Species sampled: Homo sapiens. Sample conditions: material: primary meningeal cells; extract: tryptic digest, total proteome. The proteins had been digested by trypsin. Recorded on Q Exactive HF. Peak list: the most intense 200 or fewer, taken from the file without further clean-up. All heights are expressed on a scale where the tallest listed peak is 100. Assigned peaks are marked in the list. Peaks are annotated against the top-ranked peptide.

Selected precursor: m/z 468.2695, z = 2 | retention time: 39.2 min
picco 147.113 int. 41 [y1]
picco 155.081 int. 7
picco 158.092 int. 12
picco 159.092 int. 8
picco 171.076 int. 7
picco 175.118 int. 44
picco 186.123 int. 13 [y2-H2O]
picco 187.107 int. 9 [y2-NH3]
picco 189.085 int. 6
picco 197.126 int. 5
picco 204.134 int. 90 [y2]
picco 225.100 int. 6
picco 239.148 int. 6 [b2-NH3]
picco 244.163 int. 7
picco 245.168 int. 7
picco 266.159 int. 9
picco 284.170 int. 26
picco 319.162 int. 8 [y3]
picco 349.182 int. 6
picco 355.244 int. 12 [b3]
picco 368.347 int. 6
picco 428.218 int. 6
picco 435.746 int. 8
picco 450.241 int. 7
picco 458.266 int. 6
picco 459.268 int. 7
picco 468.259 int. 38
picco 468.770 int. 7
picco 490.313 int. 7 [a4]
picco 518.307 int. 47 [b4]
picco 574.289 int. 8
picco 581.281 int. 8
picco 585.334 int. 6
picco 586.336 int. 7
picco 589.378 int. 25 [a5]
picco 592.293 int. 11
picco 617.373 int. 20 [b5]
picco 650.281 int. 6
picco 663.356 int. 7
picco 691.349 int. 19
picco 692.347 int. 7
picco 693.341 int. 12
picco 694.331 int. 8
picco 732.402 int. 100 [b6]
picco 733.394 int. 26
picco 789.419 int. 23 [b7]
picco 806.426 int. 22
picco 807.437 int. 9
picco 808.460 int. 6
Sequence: RVVYVDGK (99%)
PTMs: none
Theoretical neutral mass: 934.5236 Da
Mass error: +0.9 ppm
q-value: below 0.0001
Organism: Homo sapiens
Measured neutral mass: 934.524 Da